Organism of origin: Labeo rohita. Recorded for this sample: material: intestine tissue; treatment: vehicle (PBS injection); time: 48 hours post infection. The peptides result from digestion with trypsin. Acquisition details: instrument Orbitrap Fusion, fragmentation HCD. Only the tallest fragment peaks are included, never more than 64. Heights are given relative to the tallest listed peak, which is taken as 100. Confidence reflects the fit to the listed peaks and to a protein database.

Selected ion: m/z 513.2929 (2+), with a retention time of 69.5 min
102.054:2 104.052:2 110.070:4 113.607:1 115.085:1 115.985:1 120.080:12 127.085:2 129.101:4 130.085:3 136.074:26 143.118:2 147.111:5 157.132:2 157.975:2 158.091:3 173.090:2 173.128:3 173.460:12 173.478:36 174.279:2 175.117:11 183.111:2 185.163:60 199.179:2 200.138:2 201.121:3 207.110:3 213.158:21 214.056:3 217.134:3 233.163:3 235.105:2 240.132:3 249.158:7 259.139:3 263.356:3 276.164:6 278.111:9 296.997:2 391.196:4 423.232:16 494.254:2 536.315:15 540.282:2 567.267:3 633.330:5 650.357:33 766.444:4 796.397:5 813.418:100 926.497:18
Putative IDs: {"VLYNLFTR": 0.99}
Mods: none; Calculated monoisotopic mass: 1024.5706 Da; Precursor mass error: +0.7 ppm; Explained intensity: 72%; Protein match: Alpha-parvin (ROHU_010907, A0A498LYT4); Organism: Labeo rohita; Precursor neutral mass: 1024.571 Da; Order taken from the database: none
What each peak is: 813.42 -> y6, 185.16 -> a2, 650.36 -> y5, 136.07 -> imm(Y), 213.16 -> b2, 926.50 -> y7, 423.23 -> y3, 536.32 -> y4, 120.08 -> imm(F), 175.12 -> y1, 278.11 -> internal-YN, 276.16 -> y2, 796.40 -> y6-NH3, 633.33 -> y5-NH3, 391.20 -> internal-LYN, 158.09 -> y1-NH3, 259.14 -> y2-NH3